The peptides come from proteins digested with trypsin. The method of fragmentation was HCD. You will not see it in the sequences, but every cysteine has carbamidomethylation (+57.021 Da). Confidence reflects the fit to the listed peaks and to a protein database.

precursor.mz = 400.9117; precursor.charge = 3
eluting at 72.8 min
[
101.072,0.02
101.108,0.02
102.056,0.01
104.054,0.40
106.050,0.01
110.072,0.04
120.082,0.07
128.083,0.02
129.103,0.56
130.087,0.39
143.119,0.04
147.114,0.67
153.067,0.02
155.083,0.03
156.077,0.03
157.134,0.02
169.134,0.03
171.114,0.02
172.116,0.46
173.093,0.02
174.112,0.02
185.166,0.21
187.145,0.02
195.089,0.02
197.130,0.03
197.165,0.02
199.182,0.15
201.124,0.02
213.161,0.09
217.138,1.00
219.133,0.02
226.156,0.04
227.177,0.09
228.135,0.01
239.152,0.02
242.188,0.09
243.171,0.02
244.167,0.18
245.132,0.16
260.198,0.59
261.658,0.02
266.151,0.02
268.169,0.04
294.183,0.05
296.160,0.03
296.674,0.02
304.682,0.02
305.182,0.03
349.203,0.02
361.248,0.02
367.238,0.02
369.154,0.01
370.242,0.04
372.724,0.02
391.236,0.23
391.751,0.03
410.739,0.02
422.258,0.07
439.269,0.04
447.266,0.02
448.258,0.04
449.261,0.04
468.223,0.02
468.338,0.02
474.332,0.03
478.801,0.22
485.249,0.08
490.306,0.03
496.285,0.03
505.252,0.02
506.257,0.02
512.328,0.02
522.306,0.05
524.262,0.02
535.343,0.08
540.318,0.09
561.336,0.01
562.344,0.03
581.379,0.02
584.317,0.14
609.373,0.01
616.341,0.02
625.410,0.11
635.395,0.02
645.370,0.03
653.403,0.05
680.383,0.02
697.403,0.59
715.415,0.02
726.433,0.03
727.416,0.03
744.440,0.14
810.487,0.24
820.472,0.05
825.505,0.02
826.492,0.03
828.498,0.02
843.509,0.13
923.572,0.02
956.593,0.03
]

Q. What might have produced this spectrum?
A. MILVVRNDLK (prob. 0.99)

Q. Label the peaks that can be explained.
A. 101.11 (immonium K), 104.05 (immonium M), 129.10 (y1-H2O), 130.09 (y1-NH3), 147.11 (y1), 185.17 (int(LV-CO)), 199.18 (int(IL-CO)), 213.16 (int(LV)), 217.14 (a2), 227.18 (int(IL)), 242.19 (y2-H2O), 243.17 (y2-NH3), 245.13 (b2), 260.20 (y2), 372.72 (y6(2+)), 422.26 (y7(2+)), 478.80 (y8(2+)), 485.25 (int(VRND)), 535.34 (y9(2+)), 645.37 (y5), 726.43 (y6-H2O), 727.42 (y6-NH3), 744.44 (y6), 825.51 (y7-H2O), 843.51 (y7), 956.59 (y8)

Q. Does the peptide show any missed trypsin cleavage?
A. Number missed: 1, directly after R6.